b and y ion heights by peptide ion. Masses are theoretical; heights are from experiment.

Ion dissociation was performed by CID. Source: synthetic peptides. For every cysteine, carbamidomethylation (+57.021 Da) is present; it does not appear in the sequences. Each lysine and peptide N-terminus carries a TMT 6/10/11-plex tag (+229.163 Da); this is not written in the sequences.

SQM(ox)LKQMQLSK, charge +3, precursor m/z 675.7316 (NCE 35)
(463.308 100.0) [y2] (576.392 100.0) [y3] (595.852 100.0) [b6²⁺] (660.907 100.0) [y7²⁺] (725.402 100.0) [b8²⁺] (781.944 100.0) [b9²⁺]

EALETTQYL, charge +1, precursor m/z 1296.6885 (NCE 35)
(430.250 9.0) [b2] (543.334 17.0) [b3] (672.377 36.0) [b4] (773.424 27.0) [b5] (874.472 24.0) [b6] (1002.531 84.0) [b7] (1165.594 100.0) [b8]

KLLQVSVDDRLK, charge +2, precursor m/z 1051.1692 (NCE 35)
(376.276 6.0) [y1] (489.360 5.0) [y2] (587.428 18.0) [b1] (644.875 4.0) [y9²⁺] (645.461 64.0) [y3] (671.429 2.0) [b8²⁺] (700.512 13.0) [b2] (701.417 3.0) [y10²⁺]
(728.942 2.0) [b9²⁺] (760.488 100.0) [y4] (806.993 15.0) [b10²⁺] (813.596 17.0) [b3] (863.535 6.0) [b11²⁺] (875.515 6.0) [y5] (941.655 26.0) [b4] (974.583 18.0) [y6]
(1040.723 13.0) [b5] (1061.615 13.0) [y7] (1127.755 6.0) [b6] (1160.684 12.0) [y8] (1226.824 5.0) [b7] (1288.742 8.0) [y9] (1341.851 93.0) [b8] (1401.826 12.0) [y10]
(1456.878 50.0) [b9] (1514.910 14.0) [y11] (1612.979 1.0) [b10] (1726.063 2.0) [b11]

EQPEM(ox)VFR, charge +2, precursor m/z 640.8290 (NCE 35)
(322.187 7.0) [y2] (359.213 64.0) [b1] (397.697 1.0) [y6²⁺] (421.256 7.0) [y3] (461.726 1.0) [y7²⁺] (487.271 89.0) [b2] (568.291 48.0) [y4] (584.324 2.0) [b3]
(697.334 2.0) [y5] (713.367 100.0) [b4] (794.387 53.0) [y6] (860.402 21.0) [b5] (922.445 44.0) [y7] (959.471 36.0) [b6] (1106.539 40.0) [b7]

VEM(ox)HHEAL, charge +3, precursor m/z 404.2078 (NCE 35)
(132.102 9.0) [y1] (203.139 4.0) [y2] (371.691 2.0) [b4²⁺] (377.171 17.0) [y6²⁺] (440.221 13.0) [b5²⁺] (441.692 2.0) [y7²⁺] (458.281 9.0) [b2] (469.241 1.0) [y4]
(504.742 46.0) [b6²⁺] (540.261 100.0) [b7²⁺] (606.299 2.0) [y5] (742.376 3.0) [b4]

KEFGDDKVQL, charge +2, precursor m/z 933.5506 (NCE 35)
(518.297 3.0) [b5²⁺] (575.811 6.0) [b6²⁺] (587.428 14.0) [b1] (716.471 91.0) [b2] (754.440 29.0) [b7²⁺] (803.974 38.0) [b8²⁺] (831.514 55.0) [y5] (863.539 7.0) [b3]
(868.003 83.0) [b9²⁺] (920.561 3.0) [b4] (946.541 2.0) [y6] (1003.562 7.0) [y7] (1035.588 67.0) [b5] (1150.615 100.0) [b6] (1279.673 11.0) [y9] (1606.941 1.0) [b8]

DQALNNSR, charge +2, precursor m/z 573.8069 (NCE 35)
(175.119 11.0) [y1] (245.622 2.0) [y4²⁺] (262.151 9.0) [y2] (345.197 95.0) [b1] (376.194 16.0) [y3] (401.712 1.0) [y7²⁺] (473.256 48.0) [b2] (490.237 17.0) [y4]
(544.293 78.0) [b3] (603.321 16.0) [y5] (657.377 73.0) [b4] (674.358 40.0) [y6] (771.420 52.0) [b5] (802.417 100.0) [y7] (885.463 30.0) [b6] (972.495 28.0) [b7]

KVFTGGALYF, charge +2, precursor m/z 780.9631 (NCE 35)
(329.150 2.0) [y2] (496.321 2.0) [b5²⁺] (524.831 11.0) [b6²⁺] (560.350 60.0) [b7²⁺] (587.428 2.0) [b1] (616.892 100.0) [b8²⁺] (686.497 2.0) [b2] (698.424 51.0) [b9²⁺]
(833.565 3.0) [b3] (934.613 2.0) [b4] (1048.656 1.0) [b6] (1119.693 5.0) [b7] (1232.777 7.0) [b8]

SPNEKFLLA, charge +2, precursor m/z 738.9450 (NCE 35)
(317.202 9.0) [b1] (507.803 12.0) [b5²⁺] (528.298 2.0) [b3] (581.337 36.0) [b6²⁺] (637.879 100.0) [b7²⁺] (657.341 8.0) [b4] (694.421 91.0) [b8²⁺] (820.549 8.0) [y5]
(949.592 1.0) [y6] (1160.688 22.0) [y8] (1161.667 9.0) [b6]

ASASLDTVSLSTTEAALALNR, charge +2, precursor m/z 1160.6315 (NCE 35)
(388.239 8.0) [b2] (402.246 2.0) [y3] (459.276 12.0) [b3] (473.283 8.0) [y4] (546.308 21.0) [b4] (586.367 6.0) [y5] (657.404 8.0) [y6] (659.393 13.0) [b5]
(723.402 3.0) [y14²⁺] (728.441 21.0) [y7] (773.925 7.0) [y15²⁺] (774.419 100.0) [b6] (831.439 10.0) [y16²⁺] (857.484 21.0) [y8] (875.467 30.0) [b7] (887.981 1.0) [y17²⁺]
(931.497 2.0) [y18²⁺] (958.532 12.0) [y9] (974.536 37.0) [b8] (1010.531 2.0) [y20²⁺] (1059.579 17.0) [y10] (1061.568 19.0) [b9] (1146.611 22.0) [y11] (1174.652 7.0) [b10]
(1259.695 21.0) [y12] (1261.684 10.0) [b11] (1346.727 75.0) [y13] (1362.731 2.0) [b12] (1445.796 20.0) [y14] (1463.779 2.0) [b13] (1546.844 80.0) [y15] (1592.822 7.0) [b14]
(1661.870 22.0) [y16] (1663.859 8.0) [b15] (1734.896 6.0) [b16] (1774.954 8.0) [y17] (1847.980 5.0) [b17] (1861.987 13.0) [y18] (1919.017 3.0) [b18] (1933.024 5.0) [y19]

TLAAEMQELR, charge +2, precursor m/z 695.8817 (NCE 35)
(288.203 50.0) [y2] (331.218 24.0) [b1] (417.246 3.0) [y3] (444.302 26.0) [b2] (474.234 1.0) [y8²⁺] (515.339 34.0) [b3] (545.304 5.0) [y4] (586.376 28.0) [b4]
(676.345 57.0) [y5] (715.419 80.0) [b5] (805.387 15.0) [y6] (846.459 26.0) [b6] (876.424 36.0) [y7] (947.461 49.0) [y8] (974.518 25.0) [b7] (1060.546 51.0) [y9]
(1103.560 100.0) [b8] (1216.645 21.0) [b9]

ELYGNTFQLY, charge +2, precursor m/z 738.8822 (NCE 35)
(295.165 33.3) [y2] (423.224 16.7) [y3] (472.297 16.7) [b2] (570.292 16.7) [y4] (635.360 25.0) [b3] (806.425 25.0) [b5] (842.404 8.3) [y7] (907.472 50.0) [b6]
(1005.468 8.3) [y8] (1054.541 58.3) [b7] (1182.599 100.0) [b8]